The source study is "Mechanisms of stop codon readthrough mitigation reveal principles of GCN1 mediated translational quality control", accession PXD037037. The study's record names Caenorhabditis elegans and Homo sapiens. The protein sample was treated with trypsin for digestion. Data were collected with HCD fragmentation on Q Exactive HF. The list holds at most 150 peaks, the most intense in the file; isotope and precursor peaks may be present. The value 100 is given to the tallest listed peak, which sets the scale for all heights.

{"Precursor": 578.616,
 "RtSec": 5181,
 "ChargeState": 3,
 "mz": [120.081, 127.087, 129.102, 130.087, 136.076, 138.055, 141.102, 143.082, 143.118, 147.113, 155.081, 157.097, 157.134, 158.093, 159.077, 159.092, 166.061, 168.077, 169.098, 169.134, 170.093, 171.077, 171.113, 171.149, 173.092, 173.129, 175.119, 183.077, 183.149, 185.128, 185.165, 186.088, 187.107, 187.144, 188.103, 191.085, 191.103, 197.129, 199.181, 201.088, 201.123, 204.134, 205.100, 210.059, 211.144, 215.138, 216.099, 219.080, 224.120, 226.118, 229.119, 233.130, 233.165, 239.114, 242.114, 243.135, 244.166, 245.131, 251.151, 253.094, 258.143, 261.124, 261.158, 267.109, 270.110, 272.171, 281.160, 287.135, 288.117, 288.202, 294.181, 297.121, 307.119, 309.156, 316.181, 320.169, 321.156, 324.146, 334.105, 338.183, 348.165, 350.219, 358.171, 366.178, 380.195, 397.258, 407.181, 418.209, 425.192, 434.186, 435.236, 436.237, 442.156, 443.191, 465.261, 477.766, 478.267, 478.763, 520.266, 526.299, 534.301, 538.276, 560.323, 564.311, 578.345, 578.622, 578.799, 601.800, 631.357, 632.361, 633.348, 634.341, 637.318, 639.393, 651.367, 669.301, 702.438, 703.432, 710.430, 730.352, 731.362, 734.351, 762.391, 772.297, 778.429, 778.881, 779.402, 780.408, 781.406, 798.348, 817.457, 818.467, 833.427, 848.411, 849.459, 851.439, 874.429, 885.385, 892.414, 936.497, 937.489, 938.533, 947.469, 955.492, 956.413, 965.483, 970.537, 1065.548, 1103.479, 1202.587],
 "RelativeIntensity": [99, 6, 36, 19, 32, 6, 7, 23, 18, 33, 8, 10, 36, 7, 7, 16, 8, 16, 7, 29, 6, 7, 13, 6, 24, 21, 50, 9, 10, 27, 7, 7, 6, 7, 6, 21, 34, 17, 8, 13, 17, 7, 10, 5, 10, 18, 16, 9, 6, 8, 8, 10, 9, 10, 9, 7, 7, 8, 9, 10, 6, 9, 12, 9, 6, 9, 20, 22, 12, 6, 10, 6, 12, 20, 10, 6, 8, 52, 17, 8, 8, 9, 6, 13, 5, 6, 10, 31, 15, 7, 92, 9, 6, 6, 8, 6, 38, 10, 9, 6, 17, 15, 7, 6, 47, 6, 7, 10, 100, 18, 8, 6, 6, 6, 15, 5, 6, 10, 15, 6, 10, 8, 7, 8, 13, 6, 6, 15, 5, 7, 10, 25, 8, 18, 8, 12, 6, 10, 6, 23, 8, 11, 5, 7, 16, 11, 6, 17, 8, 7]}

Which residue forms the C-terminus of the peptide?
The residue is arginine (R).

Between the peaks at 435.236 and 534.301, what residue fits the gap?
The gap amounts to 99.065; the matching residue is valine (V) at residue mass 99.068.

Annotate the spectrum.
175.12	y1
338.18	y2
435.24	y3
534.30	y4
631.36	y5
316.18	y5^2+
778.43	y6
849.46	y7
936.50	y8
1065.55	y9
1202.59	y10
601.80	y10^2+
637.32	y11^2+
185.13	b2
669.30	b6
798.35	b7
885.39	b8
443.19	b8^2+
956.41	b9
1103.48	b10
158.09	y1-NH3
320.17	y2-H2O
321.16	y2-NH3
418.21	y3-NH3
734.35	b7-CH4SO
434.19	b8-H2O^2+
892.41	b9-CH4SO
157.13	a2
270.11	ESA-H2O internal
288.12	ESA internal
294.18	PVP internal
120.08	imm F
136.08	imm Y
436.24	y3 isotope
632.36	y5 isotope

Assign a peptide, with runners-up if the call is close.
LAEM[Oxidation]AHESAFPVPYR (confidence 99%)

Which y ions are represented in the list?
y1, y2, y3, y4, y5, y6, y7, y8, y9, y10 and y11.

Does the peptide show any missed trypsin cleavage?
It has none.